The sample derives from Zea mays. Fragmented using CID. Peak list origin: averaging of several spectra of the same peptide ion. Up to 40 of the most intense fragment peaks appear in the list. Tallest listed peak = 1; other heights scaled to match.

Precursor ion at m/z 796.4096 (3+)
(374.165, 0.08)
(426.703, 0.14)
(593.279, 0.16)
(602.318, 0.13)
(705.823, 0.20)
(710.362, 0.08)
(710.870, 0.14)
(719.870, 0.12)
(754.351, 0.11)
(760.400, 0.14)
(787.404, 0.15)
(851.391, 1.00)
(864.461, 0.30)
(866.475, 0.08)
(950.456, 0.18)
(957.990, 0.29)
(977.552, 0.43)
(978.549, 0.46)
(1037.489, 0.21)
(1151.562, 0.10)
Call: APAPHPPPVIPEFSVPSHEEPR
Estimated confidence: good, 90%
Could also be: none
Elemental formula: C110H163N29O31; Share of listed intensity explained: 74%; Bond coverage: 7 of 21
Identified fragments: [(374.165, "int(PEF)"), (602.318, "b12(2+)"), (705.823, "y12(2+)"), (710.362, "b14-H2O(2+)"), (710.870, "b14-H2O(2+)+i"), (754.351, "y6"), (851.391, "y7"), (864.461, "b9"), (950.456, "y8"), (977.552, "b10"), (978.549, "b10+i"), (1037.489, "y9")]